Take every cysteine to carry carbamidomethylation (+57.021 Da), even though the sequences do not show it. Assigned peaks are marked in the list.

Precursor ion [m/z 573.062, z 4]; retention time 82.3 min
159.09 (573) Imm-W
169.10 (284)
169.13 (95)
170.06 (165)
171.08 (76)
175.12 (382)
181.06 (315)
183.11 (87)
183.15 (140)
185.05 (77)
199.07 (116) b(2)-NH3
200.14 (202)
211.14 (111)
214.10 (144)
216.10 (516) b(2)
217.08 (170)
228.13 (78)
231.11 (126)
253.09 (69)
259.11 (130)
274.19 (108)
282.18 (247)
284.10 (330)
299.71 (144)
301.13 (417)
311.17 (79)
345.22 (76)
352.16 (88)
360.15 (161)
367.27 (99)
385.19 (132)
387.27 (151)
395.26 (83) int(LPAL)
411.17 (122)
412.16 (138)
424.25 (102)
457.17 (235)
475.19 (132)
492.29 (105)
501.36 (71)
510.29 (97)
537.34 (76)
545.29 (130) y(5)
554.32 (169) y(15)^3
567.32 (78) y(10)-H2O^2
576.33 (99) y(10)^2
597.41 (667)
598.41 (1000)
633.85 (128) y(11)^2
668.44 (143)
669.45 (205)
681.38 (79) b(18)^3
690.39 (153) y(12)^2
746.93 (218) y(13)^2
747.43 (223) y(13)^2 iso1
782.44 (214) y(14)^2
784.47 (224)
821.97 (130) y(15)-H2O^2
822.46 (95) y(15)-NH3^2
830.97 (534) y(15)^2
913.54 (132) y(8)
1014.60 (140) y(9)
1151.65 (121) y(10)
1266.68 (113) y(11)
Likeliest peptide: SQWNLPALIDHTVLRPEATK 99%
Formula: C103H165N29O30
Calculated mass: 2288.2277 Da
Matched intensity: 34%
Bonds covered: 11 of 19
Protein match: Deoxyribose-phosphate aldolase (deoC, A0A0K2GE71)
Location: 2-21
Residues the ladder does not order: S1-Q2, W3-L5, V13-R15, P16-A18, T19-K20

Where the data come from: The specimen is from Nitrospira moscoviensis. Conditions of this sample: run type: fraction series; strain: M-1; genome: NZ_CP011801.1; material: cells; medium: NOB mineral salts medium with nitrite; setting: membrane bioreactor, steady state; extract: soluble protein fraction, high pH reversed-phase fractionated; fraction: high pH fraction 6. The peptides result from digestion with trypsin. The instrument in this experiment was Q Exactive.